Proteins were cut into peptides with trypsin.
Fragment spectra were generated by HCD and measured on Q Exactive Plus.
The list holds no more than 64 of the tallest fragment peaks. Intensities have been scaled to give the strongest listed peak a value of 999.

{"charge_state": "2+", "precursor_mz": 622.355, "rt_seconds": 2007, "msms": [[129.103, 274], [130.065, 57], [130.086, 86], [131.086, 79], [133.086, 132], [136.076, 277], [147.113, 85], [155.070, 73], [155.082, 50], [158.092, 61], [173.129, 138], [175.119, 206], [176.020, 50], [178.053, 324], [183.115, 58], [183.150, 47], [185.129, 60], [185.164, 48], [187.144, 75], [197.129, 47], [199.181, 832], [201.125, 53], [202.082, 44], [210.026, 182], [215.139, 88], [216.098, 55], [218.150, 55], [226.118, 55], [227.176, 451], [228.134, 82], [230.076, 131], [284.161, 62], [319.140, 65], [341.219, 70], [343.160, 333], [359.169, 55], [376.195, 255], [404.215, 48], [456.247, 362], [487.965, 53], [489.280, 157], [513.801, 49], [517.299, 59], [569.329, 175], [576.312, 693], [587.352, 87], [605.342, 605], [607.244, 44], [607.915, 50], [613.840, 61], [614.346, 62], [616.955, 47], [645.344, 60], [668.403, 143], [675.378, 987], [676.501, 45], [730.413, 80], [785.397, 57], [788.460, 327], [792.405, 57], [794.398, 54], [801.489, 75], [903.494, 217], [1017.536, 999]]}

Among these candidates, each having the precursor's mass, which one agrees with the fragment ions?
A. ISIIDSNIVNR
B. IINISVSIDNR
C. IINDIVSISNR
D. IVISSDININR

Candidate C.

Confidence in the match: 99%
Fragment matches: 1017.536 is y9, 675.378 is y6, 199.181 is a2, 576.312 is y5, 227.176 is b2, 456.247 is b4, 343.160 is internal IND, 788.460 is y7, 376.195 is y3, 903.494 is y8, 175.119 is y1, 569.329 is b5, 489.280 is y4, 668.403 is b6, 173.129 is internal SI-CO, 230.076 is internal ND, 228.134 is internal IN, 341.219 is b3, 614.346 is prec-NH3^2 13C, 613.840 is prec-NH3^2, 158.092 is y1-NH3, 183.115 is internal SI-H2O, 359.169 is y3-NH3, 201.125 is internal SI, 202.082 is internal SN